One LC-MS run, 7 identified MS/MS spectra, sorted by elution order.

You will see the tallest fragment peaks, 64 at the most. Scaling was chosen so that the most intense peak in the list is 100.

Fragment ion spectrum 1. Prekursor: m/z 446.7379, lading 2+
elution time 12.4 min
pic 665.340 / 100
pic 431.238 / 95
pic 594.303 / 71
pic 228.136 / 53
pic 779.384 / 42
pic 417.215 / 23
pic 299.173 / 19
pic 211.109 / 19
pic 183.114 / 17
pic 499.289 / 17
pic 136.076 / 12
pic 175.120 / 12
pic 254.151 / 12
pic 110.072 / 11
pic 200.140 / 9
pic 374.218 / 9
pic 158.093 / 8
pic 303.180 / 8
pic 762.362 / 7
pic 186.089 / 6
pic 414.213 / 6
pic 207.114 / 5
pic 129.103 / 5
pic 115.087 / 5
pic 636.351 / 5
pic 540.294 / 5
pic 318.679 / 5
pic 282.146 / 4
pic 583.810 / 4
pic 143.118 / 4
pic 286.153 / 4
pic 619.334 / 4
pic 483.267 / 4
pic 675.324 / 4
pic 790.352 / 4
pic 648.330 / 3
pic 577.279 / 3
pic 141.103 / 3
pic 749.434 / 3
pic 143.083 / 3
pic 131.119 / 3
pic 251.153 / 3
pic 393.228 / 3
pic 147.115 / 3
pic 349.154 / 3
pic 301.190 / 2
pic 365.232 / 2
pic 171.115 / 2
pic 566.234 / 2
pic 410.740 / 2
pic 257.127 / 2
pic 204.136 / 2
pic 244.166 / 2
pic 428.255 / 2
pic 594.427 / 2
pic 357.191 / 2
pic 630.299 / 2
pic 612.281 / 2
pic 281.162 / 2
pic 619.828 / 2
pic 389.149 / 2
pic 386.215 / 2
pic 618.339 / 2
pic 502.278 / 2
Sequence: LNAYGAGAR (prob. 99%)
Calculated monoisotopic mass: 891.4563 Da
Precursor error: +5.6 ppm
Intensity explained: 72%
Protein: UDP-N-acetylmuramate--L-alanine ligase (murC, A0A4P6HQM8)
Location: 142-150
Observed mass: 891.461 Da
Order not shown by the fragments: G7-A8
Ion assignments:
y_1	175.120
y_3	303.180
y_4	374.218
y_5	431.238
y_6	594.303
y_7	665.340
y_8	779.384
b_2	228.136
b_3	299.173
y_1-17	158.093
y_3-17	286.153
y_4-17	357.191
y_5-17	414.213
y_6-17	577.279
y_8-17	762.362
b_2-17	211.109
b_3-18	281.162
b_3-17	282.146
a_2	200.140
int(NA)	186.089
int(GAGA)	257.127
int(NAY)	349.154
imm Y	136.076

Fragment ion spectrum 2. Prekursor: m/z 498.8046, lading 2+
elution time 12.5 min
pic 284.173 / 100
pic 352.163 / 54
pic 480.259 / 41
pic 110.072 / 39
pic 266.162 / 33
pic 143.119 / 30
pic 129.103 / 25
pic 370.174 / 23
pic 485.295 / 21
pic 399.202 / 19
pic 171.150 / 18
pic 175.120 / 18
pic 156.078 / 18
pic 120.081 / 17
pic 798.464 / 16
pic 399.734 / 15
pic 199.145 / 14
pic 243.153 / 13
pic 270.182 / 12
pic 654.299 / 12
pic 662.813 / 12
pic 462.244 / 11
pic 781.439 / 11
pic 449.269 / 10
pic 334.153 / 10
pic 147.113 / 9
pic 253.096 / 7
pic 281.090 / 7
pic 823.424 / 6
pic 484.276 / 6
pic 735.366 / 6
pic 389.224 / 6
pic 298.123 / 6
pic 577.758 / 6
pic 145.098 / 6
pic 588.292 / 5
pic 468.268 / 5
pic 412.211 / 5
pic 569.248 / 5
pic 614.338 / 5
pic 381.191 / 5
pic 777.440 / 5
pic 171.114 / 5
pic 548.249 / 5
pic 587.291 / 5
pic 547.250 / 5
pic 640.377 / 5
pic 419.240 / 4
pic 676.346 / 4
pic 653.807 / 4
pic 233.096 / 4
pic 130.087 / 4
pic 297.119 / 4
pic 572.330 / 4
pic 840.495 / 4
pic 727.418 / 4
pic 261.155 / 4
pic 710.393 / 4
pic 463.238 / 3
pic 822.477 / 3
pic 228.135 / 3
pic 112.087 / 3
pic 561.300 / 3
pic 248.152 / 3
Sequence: VVALEPGRR (prob. 99%)
Calculated monoisotopic mass: 995.5876 Da
Precursor error: +7.1 ppm
Intensity explained: 22%
Protein: DUF2867 domain-containing protein (C3Y92_16105, A0A4P6HR32)
Location: 409-417
Observed mass: 995.595 Da
Order not shown by the fragments: P6-R8
Ion assignments:
y_1	175.120
y_4	485.295
y_4(2+)	243.153
y_5	614.338
y_6	727.418
y_7	798.464
y_7(2+)	399.734
y_8(2+)	449.269
b_2	199.145
b_3	270.182
b_8	822.477
y_4-17	468.268
y_6-17	710.393
y_7-17	781.439
a_2	171.150
imm R-17	112.087

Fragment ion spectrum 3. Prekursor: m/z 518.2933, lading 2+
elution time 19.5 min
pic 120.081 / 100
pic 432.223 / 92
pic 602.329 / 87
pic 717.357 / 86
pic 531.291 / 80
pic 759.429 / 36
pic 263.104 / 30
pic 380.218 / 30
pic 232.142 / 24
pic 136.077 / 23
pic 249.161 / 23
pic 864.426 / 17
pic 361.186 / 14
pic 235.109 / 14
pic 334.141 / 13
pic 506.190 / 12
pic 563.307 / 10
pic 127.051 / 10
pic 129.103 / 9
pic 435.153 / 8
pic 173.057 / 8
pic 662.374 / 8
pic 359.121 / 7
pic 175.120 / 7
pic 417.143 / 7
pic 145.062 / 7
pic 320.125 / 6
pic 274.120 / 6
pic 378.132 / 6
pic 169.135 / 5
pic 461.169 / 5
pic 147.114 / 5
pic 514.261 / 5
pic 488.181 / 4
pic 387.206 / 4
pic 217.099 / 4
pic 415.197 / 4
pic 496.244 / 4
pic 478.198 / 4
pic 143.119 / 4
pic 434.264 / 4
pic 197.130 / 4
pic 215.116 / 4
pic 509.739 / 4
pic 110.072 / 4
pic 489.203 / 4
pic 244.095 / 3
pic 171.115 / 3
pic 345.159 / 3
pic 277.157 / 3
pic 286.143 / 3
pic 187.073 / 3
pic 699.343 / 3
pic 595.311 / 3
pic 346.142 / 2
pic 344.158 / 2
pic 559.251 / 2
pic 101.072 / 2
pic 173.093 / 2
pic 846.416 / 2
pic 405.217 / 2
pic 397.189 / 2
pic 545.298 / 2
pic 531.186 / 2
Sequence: LYPVETSVK (prob. 99%)
Calculated monoisotopic mass: 1034.5648 Da
Precursor error: +7.0 ppm
Intensity explained: 27%
Protein: Heterodisulfide reductase subunit A (SAMN02745218_02306, A0A1M5BTQ4)
Location: 543-551
Observed mass: 1034.572 Da
Order not shown by the fragments: L1-Y2, T6-V8
Ion assignments:
y_1	147.114
y_4	434.264
y_5	563.307
y_6	662.374
y_7	759.429
y_7(2+)	380.218
b_2	277.157
b_5	602.329
y_1-18	129.103
y_5-18	545.298
a_2	249.161
imm Y	136.077
Likely interfering peptide: GDFDAVAEGR/2 at m/z 518.74, with b_2 173.057, y_1 175.120, y_2 232.142, b_3 320.125, y_3 361.186, y_4 432.223, b_4 435.153, b_5 506.190, y_5 531.291, y_7 717.357, y_8 864.426

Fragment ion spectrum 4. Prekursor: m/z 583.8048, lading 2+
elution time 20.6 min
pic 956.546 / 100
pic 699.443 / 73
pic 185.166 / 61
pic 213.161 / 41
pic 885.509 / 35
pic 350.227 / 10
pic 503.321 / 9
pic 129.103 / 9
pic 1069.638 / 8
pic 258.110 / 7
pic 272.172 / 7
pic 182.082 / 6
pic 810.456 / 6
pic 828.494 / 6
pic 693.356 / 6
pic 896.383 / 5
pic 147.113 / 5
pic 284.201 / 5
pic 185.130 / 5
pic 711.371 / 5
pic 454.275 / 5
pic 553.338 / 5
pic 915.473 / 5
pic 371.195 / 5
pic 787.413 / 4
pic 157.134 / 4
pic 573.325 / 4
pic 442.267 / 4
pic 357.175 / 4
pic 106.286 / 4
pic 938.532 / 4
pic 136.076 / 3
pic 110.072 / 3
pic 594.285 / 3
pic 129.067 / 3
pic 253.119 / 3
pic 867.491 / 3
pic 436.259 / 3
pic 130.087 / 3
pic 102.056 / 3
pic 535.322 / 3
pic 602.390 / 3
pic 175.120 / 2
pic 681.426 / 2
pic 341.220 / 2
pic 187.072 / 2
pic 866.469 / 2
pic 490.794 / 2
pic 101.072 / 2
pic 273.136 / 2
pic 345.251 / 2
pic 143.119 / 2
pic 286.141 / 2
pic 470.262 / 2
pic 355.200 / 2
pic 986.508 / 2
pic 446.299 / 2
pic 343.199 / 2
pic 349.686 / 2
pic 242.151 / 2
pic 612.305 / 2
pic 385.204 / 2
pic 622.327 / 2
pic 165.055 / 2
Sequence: NWGHVPLTDK (prob. 90%)
Calculated monoisotopic mass: 1165.5880 Da
Precursor error: +6.0 ppm
Intensity explained: 6%
Protein: N-acetyltransferase (C3Y92_01725, A0A4P6HGG4)
Location: 230-239
Observed mass: 1165.595 Da
Order not shown by the fragments: N1-W2, G3-V5, P6-D9
Ion assignments:
y_1	147.113
y_5	573.325
y_8	866.469
b_5	594.285
y_1-18	129.103
y_1-17	130.087
a_2	273.136
imm H	110.072

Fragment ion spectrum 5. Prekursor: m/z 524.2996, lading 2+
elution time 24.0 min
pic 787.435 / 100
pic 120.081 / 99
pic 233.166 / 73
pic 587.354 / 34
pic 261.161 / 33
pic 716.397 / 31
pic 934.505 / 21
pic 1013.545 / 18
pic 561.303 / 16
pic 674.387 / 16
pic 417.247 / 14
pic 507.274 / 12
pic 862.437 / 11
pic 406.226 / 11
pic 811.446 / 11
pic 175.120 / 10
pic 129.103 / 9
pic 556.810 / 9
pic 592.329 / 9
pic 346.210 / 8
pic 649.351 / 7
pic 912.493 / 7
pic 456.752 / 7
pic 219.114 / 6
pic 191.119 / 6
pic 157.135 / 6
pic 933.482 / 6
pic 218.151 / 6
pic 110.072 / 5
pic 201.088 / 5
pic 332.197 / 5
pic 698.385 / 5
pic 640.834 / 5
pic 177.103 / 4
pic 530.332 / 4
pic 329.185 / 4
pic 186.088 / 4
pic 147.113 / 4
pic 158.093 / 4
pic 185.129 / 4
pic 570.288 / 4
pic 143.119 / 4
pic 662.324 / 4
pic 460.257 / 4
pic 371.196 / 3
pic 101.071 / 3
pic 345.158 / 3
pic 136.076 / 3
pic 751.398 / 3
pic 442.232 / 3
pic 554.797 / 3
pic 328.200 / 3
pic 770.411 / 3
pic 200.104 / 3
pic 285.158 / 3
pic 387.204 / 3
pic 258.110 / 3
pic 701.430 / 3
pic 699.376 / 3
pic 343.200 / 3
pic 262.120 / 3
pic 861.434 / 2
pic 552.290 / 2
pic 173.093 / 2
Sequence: LFAEGLAQAK (prob. 99%)
Calculated monoisotopic mass: 1046.5760 Da
Precursor error: +8.2 ppm
Intensity explained: 70%
Protein: Glycine--tRNA ligase beta subunit (glyS, A0A4P6HJZ1)
Location: 28-37
Observed mass: 1046.585 Da
Order not shown by the fragments: none
Ion assignments:
y_1	147.113
y_2	218.151
y_3	346.210
y_4	417.247
y_5	530.332
y_6	587.354
y_7	716.397
y_8	787.435
y_9	934.505
b_2	261.161
b_3	332.197
y_1-18	129.103
y_3-18	328.200
y_3-17	329.185
y_7-18	698.385
y_7-17	699.376
y_8-17	770.411
a_2	233.166
int(LA-28)	157.135
int(AE-28)	173.093
int(LA)	185.129
int(FA-28)	191.119
int(AQ)	200.104
int(AE)	201.088
int(FA)	219.114
int(AEG)	258.110
int(AEGL)	371.196
imm Q	101.071
imm F	120.081
Likely interfering peptide: AGFNAVTTHITAVDR/3 at m/z 524.95, with y_1 175.120, y_4 460.257, y_5 561.303, y_6 674.387, y_7 811.446, y_8 912.493, y_9 1013.545

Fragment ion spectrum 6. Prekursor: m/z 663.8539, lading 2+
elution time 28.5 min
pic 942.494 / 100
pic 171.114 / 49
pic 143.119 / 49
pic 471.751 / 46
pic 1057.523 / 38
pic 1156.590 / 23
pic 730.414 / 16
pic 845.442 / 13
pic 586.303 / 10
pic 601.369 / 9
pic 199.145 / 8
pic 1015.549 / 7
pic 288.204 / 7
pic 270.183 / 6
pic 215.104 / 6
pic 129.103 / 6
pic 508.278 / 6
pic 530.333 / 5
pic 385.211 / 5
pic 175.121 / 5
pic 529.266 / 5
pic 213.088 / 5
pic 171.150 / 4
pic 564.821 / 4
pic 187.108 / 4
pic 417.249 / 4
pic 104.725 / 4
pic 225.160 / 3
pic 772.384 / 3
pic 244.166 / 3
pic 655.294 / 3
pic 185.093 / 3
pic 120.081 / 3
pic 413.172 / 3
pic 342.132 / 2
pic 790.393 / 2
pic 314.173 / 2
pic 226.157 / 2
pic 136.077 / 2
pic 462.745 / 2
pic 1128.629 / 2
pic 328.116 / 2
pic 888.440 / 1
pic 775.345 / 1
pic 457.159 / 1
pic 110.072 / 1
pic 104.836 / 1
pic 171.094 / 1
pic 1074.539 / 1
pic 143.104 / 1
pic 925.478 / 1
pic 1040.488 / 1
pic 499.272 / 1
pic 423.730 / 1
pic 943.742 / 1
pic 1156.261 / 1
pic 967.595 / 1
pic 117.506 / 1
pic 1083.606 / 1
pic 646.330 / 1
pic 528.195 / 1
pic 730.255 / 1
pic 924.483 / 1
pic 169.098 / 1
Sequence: AVVDPDEALEIR (prob. 99%)
Calculated monoisotopic mass: 1325.6827 Da
Precursor error: +7.9 ppm
Intensity explained: 84%
Protein: Chaperone protein HtpG (htpG, A0A4P6HHB8)
Location: 57-68
Observed mass: 1325.693 Da
Order not shown by the fragments: A1-V2
Ion assignments:
y_1	175.121
y_2	288.204
y_3	417.249
y_4	530.333
y_5	601.369
y_6	730.414
y_7	845.442
y_8	942.494
y_8(2+)	471.751
y_9	1057.523
y_9(2+)	529.266
y_10	1156.590
b_2	171.114
b_3	270.183
b_4	385.211
y_8-18	924.483
y_8-18(2+)	462.745
y_9-17	1040.488
a_2	143.119
int(VV-28)	171.150
int(DP-28)	185.093
int(VD-28)	187.108
int(VV)	199.145
int(DP)	213.088
int(VD)	215.104
int(VVD)	314.173
int(DPD)	328.116
int(PDE)	342.132
int(PDEA)	413.172
int(DPDE)	457.159
int(PDEALE)	655.294

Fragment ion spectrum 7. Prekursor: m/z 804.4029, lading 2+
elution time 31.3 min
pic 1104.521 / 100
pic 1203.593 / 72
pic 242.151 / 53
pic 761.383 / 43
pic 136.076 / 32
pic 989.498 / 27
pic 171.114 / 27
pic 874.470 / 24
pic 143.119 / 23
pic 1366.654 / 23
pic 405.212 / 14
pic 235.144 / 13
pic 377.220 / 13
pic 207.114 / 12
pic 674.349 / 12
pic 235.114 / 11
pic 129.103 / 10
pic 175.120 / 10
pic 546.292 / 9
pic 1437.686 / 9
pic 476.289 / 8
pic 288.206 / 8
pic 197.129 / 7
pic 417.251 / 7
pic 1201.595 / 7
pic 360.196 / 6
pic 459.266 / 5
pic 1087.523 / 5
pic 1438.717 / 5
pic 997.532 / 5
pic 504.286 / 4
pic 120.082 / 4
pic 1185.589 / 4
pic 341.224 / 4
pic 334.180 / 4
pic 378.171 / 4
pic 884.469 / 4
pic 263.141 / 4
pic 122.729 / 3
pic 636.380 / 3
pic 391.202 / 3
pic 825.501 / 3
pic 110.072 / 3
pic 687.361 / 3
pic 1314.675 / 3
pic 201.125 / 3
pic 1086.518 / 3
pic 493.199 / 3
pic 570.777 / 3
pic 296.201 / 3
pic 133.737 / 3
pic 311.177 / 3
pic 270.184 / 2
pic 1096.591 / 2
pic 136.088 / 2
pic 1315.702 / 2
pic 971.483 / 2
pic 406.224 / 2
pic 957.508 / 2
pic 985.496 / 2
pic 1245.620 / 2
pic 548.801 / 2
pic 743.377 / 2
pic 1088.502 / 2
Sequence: GLAYVDDLSQEEIR (prob. 99%)
Calculated monoisotopic mass: 1606.7839 Da
Precursor error: +4.6 ppm
Intensity explained: 80%
Protein: Glutamine--tRNA ligase (glnS, A0A4P6I5M8)
Location: 128-141
Observed mass: 1606.791 Da
Order not shown by the fragments: G1-L2
Ion assignments:
y_1	175.120
y_2	288.206
y_3	417.251
y_4	546.292
y_5	674.349
y_6	761.383
y_7	874.470
y_8	989.498
y_9	1104.521
y_10	1203.593
y_11	1366.654
y_12	1437.686
b_2	171.114
b_3	242.151
b_4	405.212
b_5	504.286
y_6-18	743.377
y_8-18	971.483
y_9-18	1086.518
y_10-18	1185.589
a_2	143.119
a_4	377.220
a_5	476.289
int(LS)	201.125
int(YV-28)	235.144
int(YV)	263.141
int(AYV)	334.180
int(YVD)	378.171
int(YVDD)	493.199
imm Y	136.076

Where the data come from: Sample conditions: material: cells; genotype: wild type; treatment: electron donor: methanol; dose: 20 mM; medium: sulfate basal medium with cobalt and vitamin B12; time: mid-exponential phase. The peptides result from digestion with trypsin. Peptides were fragmented with HCD and the spectra were recorded on Orbitrap Exploris 480.